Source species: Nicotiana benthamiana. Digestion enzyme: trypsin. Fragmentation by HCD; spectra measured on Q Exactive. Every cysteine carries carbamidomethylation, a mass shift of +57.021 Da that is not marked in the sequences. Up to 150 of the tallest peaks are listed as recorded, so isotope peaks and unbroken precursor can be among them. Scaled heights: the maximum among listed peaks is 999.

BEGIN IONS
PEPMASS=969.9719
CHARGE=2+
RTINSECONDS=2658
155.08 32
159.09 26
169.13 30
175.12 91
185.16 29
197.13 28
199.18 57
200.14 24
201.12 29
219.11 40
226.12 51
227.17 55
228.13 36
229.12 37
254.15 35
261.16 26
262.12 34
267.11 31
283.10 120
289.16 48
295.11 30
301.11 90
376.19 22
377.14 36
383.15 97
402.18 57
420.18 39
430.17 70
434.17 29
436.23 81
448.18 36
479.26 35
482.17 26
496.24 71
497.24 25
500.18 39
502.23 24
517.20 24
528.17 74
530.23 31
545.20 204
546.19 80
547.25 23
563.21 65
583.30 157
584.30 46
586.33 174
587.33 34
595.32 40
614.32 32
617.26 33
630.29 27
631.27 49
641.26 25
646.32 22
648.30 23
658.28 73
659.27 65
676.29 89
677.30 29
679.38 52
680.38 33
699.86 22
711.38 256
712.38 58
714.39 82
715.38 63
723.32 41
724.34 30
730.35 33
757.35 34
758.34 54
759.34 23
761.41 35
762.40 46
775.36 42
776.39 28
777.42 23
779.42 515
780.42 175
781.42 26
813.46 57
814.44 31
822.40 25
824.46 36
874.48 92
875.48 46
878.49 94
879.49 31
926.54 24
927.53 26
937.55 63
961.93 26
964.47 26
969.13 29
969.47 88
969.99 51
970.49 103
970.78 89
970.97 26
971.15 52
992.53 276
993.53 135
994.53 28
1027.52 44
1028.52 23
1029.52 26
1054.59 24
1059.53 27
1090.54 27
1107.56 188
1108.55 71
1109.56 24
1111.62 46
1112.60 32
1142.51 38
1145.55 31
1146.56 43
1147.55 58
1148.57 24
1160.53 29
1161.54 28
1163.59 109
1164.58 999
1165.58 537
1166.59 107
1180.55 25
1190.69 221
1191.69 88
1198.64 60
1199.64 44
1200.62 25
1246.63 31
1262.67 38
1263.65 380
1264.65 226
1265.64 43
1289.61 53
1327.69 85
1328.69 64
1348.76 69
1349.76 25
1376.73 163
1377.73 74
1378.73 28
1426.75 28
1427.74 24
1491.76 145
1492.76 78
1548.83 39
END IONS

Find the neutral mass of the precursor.
Neutral mass = 2 × (m/z − 1.00728) = 1937.929 Da.

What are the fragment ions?
y1 at 175.12; y2 at 289.16; y3 at 436.23; y4 at 583.30; y6 at 779.42; y7 at 878.49; y8 at 992.53; y9 at 1107.56; y10 at 1164.58; y11 at 1263.65; y12 at 1376.73; y13 at 1491.76; b3 at 301.11; b4 at 448.18; b5 at 563.21; b6 at 676.29; b7 at 775.36; y6-NH3 at 762.40; y10-NH3 at 1147.55; y11-NH3 at 1246.63; b3-H2O at 283.10; b4-H2O at 430.17; b5-H2O at 545.20; b6-H2O at 658.28; b6-NH3 at 659.27; b7-H2O at 757.35; b7-NH3 at 758.34; b11-H2O at 1142.51; a4 at 420.18; a6 at 648.30; VP-CO internal at 169.13; VP internal at 197.13; DL-CO internal at 201.12; DL internal at 229.12; NF internal at 262.12; FDL internal at 376.19; NFD internal at 377.14; GNFD internal at 434.17; y4+i at 584.30; b6+i at 677.30; b7-NH3+i at 759.34; y6+i at 780.42; y6+2i at 781.42; y7+i at 879.49; y8+i at 993.53; y8+2i at 994.53; y9+i at 1108.55; y9+2i at 1109.56; y10-NH3+i at 1148.57; y10+i at 1165.58; y10+2i at 1166.59; y11+i at 1264.65; y12+i at 1377.73; y12+2i at 1378.73; y13+i at 1492.76

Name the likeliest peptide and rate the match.
EGNFDLVGN(+0.98)NVPVFFNR
Assignment confidence: 98%

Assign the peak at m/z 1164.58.
The ion at m/z 1164.58 is y10, corresponding to the last 10 residues (GNNVPVFFNR), charge 1+.

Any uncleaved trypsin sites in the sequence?
No.

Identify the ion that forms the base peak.
At m/z 1164.58 the ion is y10, which denotes the last 10 residues (GNNVPVFFNR), charge 1+.